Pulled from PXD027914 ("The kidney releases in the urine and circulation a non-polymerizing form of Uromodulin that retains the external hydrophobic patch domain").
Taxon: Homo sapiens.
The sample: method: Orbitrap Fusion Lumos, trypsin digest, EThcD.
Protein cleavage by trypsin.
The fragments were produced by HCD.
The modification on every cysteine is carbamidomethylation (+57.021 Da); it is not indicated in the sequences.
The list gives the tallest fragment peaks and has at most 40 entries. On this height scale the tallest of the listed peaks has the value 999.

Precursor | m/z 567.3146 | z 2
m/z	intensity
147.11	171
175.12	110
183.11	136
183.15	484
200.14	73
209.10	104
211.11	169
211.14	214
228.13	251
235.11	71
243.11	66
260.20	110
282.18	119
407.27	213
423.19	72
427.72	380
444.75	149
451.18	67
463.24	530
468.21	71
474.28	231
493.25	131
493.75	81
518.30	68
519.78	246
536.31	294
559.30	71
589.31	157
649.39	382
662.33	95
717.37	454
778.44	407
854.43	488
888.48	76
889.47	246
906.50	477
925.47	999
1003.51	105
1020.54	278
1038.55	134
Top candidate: LNQEIEFLK
Confidence: 0.99
Could also be: none
Modified residues: none
Elemental formula: C52H84N12O16
Matched intensity: 39%
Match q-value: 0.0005
Order not fixed by the main ion series: none
Ions assigned:
906.50	y7
778.44	y6
649.39	y5
536.31	y4
1020.54	y8
228.13	b2
889.47	y7-NH3
407.27	y3
147.11	y1
211.11	b2-NH3
444.75	y7-H2O(2+)
260.20	y2
1003.51	y8-NH3
888.48	y7-H2O
200.14	a2
468.21	b4-NH3
518.30	y4-H2O